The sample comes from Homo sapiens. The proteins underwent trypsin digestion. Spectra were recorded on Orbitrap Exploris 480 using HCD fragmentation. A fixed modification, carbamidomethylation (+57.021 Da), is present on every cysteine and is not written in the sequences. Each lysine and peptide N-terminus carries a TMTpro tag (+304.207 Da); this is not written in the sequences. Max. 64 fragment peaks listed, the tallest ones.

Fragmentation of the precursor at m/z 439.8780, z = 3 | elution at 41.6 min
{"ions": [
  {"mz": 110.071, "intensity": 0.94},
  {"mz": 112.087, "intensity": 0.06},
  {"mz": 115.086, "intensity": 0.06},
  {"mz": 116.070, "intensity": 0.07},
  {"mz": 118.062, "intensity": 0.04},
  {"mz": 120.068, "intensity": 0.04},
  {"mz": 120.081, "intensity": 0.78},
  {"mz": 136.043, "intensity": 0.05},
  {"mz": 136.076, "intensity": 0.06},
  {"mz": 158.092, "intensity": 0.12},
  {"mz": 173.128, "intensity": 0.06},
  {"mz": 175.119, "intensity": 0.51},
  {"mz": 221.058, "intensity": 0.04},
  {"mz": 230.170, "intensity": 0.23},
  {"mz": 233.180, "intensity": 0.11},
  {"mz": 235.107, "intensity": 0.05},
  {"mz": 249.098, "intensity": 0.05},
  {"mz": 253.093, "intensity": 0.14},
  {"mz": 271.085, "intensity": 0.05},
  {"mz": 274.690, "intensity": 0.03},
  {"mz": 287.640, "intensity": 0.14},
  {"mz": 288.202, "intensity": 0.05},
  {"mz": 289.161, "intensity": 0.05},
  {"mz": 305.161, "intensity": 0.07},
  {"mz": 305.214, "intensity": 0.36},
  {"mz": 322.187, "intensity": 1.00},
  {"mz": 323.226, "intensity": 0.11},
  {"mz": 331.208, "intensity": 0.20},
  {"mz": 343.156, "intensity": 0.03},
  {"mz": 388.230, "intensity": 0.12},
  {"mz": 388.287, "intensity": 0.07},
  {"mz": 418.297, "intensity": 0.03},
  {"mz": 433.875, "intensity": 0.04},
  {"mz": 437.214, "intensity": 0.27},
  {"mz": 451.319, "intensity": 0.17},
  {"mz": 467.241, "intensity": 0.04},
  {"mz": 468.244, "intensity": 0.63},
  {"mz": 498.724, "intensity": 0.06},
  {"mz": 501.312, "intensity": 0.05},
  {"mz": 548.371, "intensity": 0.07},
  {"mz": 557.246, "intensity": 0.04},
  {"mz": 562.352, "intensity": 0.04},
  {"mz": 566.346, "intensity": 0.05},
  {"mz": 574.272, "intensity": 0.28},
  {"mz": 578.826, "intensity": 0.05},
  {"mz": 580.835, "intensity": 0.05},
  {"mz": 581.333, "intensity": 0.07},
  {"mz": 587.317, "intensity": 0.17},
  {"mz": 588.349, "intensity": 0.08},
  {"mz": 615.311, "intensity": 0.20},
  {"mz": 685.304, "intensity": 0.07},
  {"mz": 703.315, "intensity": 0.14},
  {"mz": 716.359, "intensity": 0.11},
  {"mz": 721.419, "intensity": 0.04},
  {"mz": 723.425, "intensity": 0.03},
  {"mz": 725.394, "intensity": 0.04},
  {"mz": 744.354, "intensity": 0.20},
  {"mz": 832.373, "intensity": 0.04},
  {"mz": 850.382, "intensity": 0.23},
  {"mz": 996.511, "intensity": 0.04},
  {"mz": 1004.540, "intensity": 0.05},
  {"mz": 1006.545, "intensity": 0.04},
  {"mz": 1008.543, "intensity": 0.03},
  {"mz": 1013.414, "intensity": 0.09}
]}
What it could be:
1) M(diox)FEHDFR, 90%
Error: -1.7 ppm | Bond coverage: 6 of 6 | Measured neutral mass: 1316.612 Da | Stretches of unproven order: none
Ions assigned:
110.071	imm(H)
112.087	imm(R-NH3)
120.081	imm(F)
158.092	y1-NH3+
175.119	y1+
235.107	y5+++
253.093	HD internal
287.640	y4++
305.161	y2-NH3+
305.214	cleaved tag
322.187	y2+
343.156	y5-H2O++
433.875	p-H2O+++
437.214	y3+
468.244	b1+
498.724	b5++
557.246	y4-NH3+
574.272	y4+
587.317	a2+
615.311	b2+
685.304	y5-H2O+
703.315	y5+
716.359	a3+
744.354	b3+
832.373	y6-H2O+
850.382	y6+